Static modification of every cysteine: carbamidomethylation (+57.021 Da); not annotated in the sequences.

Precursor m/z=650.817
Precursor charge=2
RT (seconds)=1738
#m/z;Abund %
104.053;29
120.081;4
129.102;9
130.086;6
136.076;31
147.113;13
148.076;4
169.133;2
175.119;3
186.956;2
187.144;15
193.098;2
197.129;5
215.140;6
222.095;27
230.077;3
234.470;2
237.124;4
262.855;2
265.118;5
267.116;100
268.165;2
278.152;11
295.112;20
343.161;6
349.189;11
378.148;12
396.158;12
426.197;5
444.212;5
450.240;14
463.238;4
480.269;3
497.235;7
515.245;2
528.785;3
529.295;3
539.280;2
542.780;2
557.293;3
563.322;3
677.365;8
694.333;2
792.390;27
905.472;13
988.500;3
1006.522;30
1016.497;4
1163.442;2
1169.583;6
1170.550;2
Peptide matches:
* MYTIDNLTAMK [secure]
Molecular formula: C56H93N13O18S2 | Backbone bonds with an ion: 10 of 10 | From protein: 40S ribosomal protein S6 (H312_01338, A0A059F238) | Stretches of unproven order: none
Peak labels:
147.113 y1
278.152 y2
349.189 y3
450.240 y4
563.322 y5
677.365 y6
792.390 y7
905.472 y8
1006.522 y9
1169.583 y10
295.112 b2
396.158 b3
129.102 y1-H2O
130.086 y1-NH3
988.500 y9-H2O
378.148 b3-H2O
267.116 a2
187.144 int(TI-CO)
197.129 int(TI-H2O)
215.140 int(TI)
230.077 int(DN)
237.124 int(YT-CO)
265.118 int(YT)
343.161 int(IDN)
104.053 immonium M
136.076 immonium Y

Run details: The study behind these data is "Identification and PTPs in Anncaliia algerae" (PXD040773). The sample analysed here came from Anncaliia algerae. Recorded for this sample: material: purified polar tubes from germinated spores; extract: sequential extract: 2.5% SDS, then 2.5% SDS with 100 mM DTT. Protein cleavage by trypsin. Acquisition: HCD on Q Exactive HF.